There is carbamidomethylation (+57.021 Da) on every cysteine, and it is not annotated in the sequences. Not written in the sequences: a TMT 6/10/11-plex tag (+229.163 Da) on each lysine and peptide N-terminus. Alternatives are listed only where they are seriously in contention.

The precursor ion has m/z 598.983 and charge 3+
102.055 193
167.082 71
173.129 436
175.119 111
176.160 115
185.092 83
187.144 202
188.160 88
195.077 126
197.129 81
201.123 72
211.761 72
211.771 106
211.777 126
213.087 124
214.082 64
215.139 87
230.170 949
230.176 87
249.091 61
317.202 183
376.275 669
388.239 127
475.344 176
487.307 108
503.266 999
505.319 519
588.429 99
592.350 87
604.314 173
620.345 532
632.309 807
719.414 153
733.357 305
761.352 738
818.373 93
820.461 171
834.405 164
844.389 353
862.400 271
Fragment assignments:
* 376.275 = y1+
* 505.319 = y2+
* 620.345 = y3+
* 719.414 = y4+
* 820.461 = y5+
* 317.202 = b1+
* 388.239 = b2+
* 503.266 = b3+
* 632.309 = b4+
* 761.352 = b5+
* 862.400 = b6+
* 487.307 = y2-H2O+
* 844.389 = b6-H2O+
* 604.314 = a4+
* 733.357 = a5+
* 834.405 = a6+
* 173.129 = internal TV-CO
* 187.144 = internal TI-CO
* 197.129 = internal TI-H2O
* 201.123 = internal TV
* 215.139 = internal TI
* 102.055 = imm. E
* 230.170 = cleaved tag
ID: SADEETITVDEK, probability 0.99
Modified residues: only the fixed ones | Chemical formula: C70[13C]8H129N15[15N]2O30 | Calculated monoisotopic mass: 1793.9300 Da | Explained intensity: 83% | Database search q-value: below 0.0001 | Protein: CG3975-PA (CG3975, C0MJU1) | Location: 348-359 | Species: Drosophila melanogaster | Order taken from the database: none

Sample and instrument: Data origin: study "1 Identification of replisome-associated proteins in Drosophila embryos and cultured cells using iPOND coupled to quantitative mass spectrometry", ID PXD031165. Taxon: Drosophila melanogaster. Sample details: material: whole embryos; time: 3-5 h after egg laying (post-MZT); extract: iPOND streptavidin pull-down of EdU-labelled nascent chromatin; multiplexed conditions: EdU pulse and thymidine chase replicates. Digestion was done with trypsin. Dissociation method: HCD.